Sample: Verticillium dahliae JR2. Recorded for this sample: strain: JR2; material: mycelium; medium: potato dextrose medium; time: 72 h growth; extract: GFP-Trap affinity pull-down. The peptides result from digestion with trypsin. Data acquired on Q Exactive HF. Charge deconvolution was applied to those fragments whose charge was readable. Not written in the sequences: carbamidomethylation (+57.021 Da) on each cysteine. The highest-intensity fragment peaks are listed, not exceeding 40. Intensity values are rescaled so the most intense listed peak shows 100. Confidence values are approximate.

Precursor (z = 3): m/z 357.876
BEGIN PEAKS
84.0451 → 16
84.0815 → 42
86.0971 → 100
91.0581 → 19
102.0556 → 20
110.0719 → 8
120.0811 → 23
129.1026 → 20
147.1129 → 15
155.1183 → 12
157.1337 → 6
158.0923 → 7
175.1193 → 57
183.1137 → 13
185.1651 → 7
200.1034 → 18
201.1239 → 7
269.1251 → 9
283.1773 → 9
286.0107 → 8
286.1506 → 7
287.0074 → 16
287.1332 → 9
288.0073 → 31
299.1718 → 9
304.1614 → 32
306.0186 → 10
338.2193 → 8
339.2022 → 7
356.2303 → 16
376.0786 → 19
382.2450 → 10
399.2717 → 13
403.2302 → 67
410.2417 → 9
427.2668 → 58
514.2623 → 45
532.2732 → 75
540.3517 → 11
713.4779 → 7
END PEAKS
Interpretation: KVQALEVER (prob. 99%)
Molecular formula: C46H82N14O15
Calculated monoisotopic mass: 1070.6084 Da
Protein's organism: Verticillium dahliae
Measured neutral mass: 1070.606 Da
Stretches of unproven order: K1-Q3
Ions assigned: 84.0451 = Imm-E-H2O; 84.0815 = Imm-K-NH3; 86.0971 = Imm-L/I; 102.0556 = Imm-E; 158.0923 = y1-NH3; 175.1193 = y1; 200.1034 = int(QA); 286.1506 = y2-H2O; 287.1332 = y2-NH3; 299.1718 = int(VQA); 304.1614 = y2; 338.2193 = b3-H2O; 339.2022 = b3-NH3; 356.2303 = b3; 399.2717 = a4; 403.2302 = y3; 410.2417 = b4-NH3; 427.2668 = b4; 514.2623 = y4-H2O; 532.2732 = y4; 540.3517 = b5